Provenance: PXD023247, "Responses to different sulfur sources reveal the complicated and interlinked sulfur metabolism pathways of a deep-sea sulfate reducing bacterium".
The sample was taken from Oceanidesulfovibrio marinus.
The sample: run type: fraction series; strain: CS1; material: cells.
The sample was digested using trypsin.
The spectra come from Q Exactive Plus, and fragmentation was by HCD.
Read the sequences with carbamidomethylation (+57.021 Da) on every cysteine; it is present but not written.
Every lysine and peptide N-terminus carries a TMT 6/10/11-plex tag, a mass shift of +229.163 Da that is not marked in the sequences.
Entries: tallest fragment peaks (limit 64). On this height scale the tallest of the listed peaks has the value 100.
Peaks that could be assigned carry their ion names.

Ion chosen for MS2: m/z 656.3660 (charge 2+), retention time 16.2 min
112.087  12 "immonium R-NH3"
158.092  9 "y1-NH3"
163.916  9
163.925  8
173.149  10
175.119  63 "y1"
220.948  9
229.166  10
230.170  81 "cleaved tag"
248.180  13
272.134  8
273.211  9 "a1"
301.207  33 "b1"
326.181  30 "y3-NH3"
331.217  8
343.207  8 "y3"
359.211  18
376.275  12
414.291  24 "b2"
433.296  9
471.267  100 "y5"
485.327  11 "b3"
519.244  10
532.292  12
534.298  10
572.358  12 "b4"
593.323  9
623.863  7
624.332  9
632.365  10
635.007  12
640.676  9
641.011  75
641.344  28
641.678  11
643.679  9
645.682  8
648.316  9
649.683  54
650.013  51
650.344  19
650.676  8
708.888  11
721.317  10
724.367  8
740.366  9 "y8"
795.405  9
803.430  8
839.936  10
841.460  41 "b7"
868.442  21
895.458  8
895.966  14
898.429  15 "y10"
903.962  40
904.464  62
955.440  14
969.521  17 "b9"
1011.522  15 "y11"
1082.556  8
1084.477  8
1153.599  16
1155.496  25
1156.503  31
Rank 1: AIASGPDGAPAR, probability 0.99
Chemical formula: C53[13C]4H95N16[15N]O18 | Theoretical neutral mass: 1310.7146 Da | Matched intensity: 39% | Backbone bonds with an ion: 7 of 11 | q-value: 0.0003 | Source protein: 23S rRNA (Uracil(1939)-C(5))-methyltransferase RlmD (rlmD, A0ABX6NH68) | Taxon: Oceanidesulfovibrio marinus | Specificity: one end was not made by the enzyme | Order taken from the database: G5-D7, G8-A9, P10-A11